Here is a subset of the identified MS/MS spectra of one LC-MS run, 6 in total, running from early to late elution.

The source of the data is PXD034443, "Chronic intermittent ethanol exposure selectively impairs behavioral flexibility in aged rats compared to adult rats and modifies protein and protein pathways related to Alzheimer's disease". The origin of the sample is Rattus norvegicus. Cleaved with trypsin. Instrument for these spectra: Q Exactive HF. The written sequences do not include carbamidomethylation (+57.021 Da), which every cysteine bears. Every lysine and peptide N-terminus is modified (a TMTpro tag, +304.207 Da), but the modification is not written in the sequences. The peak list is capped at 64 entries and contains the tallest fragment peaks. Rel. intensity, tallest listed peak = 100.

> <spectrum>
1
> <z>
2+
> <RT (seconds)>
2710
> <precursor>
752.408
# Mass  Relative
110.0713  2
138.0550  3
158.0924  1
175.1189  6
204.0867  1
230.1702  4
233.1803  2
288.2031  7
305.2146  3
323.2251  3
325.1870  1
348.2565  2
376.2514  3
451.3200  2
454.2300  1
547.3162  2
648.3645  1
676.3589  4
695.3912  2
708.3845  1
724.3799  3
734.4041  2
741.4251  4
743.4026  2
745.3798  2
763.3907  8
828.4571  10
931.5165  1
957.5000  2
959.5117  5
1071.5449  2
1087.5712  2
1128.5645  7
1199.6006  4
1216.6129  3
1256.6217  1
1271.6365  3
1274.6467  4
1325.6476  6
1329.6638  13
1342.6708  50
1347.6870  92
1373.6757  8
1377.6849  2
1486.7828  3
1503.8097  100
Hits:
1. AGNESPVQELR 0.99
Elemental formula: C57[13C]7H107N17[15N]2O22
Identified fragments:
1503.81: precursor
828.46: y7
763.39: b5
1128.56: y10
288.20: y2
175.12: y1
959.51: b7
741.43: y6
676.36: b4
1216.61: b9
376.25: b1
305.21: whole tag
957.50: y8
1087.57: b8
745.38: b5-H2O
743.40: precursor-H2O²⁺
348.26: a1
1071.54: y9
547.32: b3
158.09: y1-NH3
931.52: a7
648.36: a4

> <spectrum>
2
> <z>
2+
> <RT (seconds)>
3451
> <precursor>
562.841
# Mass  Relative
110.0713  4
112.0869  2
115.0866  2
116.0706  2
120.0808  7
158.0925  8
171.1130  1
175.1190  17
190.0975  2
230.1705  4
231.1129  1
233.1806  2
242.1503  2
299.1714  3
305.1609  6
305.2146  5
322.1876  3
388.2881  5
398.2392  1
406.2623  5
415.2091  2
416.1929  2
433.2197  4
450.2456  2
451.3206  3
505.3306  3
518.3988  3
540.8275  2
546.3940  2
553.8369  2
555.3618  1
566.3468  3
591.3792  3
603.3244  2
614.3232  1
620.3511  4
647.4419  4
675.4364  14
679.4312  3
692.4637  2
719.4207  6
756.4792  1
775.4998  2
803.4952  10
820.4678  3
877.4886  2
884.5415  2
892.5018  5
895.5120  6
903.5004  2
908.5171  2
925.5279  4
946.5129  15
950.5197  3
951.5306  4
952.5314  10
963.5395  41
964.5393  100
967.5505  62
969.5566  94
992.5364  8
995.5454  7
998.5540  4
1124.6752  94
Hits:
1. TVGLQFR 0.90
Elemental formula: C45[13C]7H86N12[15N]2O13
Identified fragments:
1124.68: precursor
175.12: y1
675.44: b4
803.50: b5
158.09: y1-NH3
120.08: F immonium
719.42: y6
305.16: y2-NH3
406.26: b1
305.21: whole tag
647.44: a4
620.35: y5
433.22: y3-NH3
505.33: b2
322.19: y2
112.09: R-NH3 immonium
603.32: y5-NH3
553.84: precursor-H2O²⁺
775.50: a5
450.25: y3

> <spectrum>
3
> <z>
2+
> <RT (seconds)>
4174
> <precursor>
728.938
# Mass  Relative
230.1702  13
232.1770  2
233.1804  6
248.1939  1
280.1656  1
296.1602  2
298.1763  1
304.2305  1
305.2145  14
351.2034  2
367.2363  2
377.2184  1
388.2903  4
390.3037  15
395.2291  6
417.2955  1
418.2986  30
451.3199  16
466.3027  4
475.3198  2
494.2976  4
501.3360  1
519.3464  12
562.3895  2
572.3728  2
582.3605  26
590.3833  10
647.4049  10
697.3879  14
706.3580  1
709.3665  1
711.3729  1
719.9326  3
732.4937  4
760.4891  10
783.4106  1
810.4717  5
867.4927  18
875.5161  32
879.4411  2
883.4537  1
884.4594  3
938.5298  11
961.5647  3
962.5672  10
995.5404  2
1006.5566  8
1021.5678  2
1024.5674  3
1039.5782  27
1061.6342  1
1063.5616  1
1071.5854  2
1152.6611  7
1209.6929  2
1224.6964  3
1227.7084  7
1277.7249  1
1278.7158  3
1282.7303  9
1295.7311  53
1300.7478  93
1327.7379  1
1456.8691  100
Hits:
1. ITAGLDMK 0.99
Elemental formula: C52[13C]14H115N11[15N]4O18S
Identified fragments:
1456.87: precursor
875.52: b6
418.30: b1
1039.58: y7
582.36: y2
867.49: y5
451.32: y1
390.30: a1
305.21: whole tag
697.39: y3
519.35: b2
938.53: y6
590.38: b3
647.40: b4
760.49: b5
1006.56: b7
810.47: y4
732.49: a5
719.93: precursor-H2O²⁺
1021.57: y7-H2O
562.39: a3
572.37: b3-H2O
501.34: b2-H2O

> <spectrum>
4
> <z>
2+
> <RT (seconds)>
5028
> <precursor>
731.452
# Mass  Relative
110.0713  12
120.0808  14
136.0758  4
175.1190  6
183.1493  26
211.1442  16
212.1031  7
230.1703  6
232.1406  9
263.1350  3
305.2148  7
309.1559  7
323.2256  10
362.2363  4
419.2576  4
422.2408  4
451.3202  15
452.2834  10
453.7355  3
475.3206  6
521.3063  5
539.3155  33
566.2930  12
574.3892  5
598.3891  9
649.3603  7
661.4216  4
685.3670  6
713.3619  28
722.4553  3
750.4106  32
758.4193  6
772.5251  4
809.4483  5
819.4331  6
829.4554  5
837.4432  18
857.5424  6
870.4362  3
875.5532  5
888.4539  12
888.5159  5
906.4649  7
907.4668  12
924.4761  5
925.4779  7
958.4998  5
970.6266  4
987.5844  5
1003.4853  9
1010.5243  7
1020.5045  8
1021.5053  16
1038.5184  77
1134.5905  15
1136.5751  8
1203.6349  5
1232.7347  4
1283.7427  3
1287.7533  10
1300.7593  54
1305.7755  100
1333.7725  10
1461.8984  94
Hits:
1. GIVSITLIEGR 0.90
Elemental formula: C59[13C]7H117N15[15N]2O19
Identified fragments:
1461.90: precursor
232.14: y2
305.21: whole tag
857.54: b6-H2O
175.12: y1
475.32: b2
574.39: b3
875.55: b6
888.52: y8
987.58: y9
362.24: b1
661.42: b4
970.63: b7-H2O

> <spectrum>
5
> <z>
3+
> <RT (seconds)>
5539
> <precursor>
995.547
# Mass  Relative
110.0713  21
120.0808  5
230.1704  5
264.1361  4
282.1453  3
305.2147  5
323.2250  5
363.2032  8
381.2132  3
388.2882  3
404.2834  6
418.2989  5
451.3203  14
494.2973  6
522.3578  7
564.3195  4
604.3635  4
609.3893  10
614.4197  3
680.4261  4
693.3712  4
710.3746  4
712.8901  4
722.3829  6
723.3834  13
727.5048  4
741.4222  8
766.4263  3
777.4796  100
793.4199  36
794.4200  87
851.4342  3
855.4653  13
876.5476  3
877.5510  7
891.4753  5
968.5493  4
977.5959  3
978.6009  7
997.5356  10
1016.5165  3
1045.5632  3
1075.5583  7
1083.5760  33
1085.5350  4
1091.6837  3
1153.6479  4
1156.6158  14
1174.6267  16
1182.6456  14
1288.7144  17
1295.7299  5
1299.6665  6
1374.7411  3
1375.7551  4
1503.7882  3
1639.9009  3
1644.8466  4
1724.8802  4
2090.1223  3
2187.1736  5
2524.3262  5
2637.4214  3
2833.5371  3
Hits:
1. VCSAAPPSVLSETGFSLTVPASAK 0.90
Elemental formula: C120[13C]14H220N28[15N]4O41S
Identified fragments:
777.48: y5
793.42: b5
451.32: y1
609.39: y3
522.36: y2
494.30: PPSVL internal
404.28: b1
722.38: b4
305.21: whole tag
120.08: F immonium
680.43: y4
264.14: PPS-H2O internal
564.32: b2
381.21: PPSV internal
876.55: y6
977.60: y7
282.15: PPS internal

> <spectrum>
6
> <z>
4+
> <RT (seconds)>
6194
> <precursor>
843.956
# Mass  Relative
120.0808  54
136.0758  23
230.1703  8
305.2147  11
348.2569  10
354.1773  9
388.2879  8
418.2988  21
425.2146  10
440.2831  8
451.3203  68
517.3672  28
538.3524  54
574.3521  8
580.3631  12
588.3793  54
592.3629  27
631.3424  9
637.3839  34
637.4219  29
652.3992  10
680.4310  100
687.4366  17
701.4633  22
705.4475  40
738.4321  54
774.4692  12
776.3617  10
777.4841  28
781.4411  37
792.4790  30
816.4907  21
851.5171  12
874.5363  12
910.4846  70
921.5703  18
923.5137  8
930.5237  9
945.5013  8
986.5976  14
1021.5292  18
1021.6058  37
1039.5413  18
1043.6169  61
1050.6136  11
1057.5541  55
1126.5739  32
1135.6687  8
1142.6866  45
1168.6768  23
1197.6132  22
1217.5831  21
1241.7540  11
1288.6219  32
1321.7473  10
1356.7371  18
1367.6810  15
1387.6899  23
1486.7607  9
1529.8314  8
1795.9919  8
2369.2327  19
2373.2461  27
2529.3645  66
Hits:
1. SVTISCSVGGDPLPTLYWDVGNLVSK 0.90
Elemental formula: C139[13C]14H244N32[15N]4O46S
Identified fragments:
451.32: y1
538.35: y2
705.45: b4
792.48: b5
637.42: y3
592.36: b3
136.08: Y immonium
921.57: y6
1039.54: b7
1021.53: b7-H2O
687.44: b4-H2O
1367.68: b11
774.47: b5-H2O
305.21: whole tag
776.36: PTLYWD internal
1321.75: y9
574.35: b3-H2O
1135.67: y8
1795.99: y13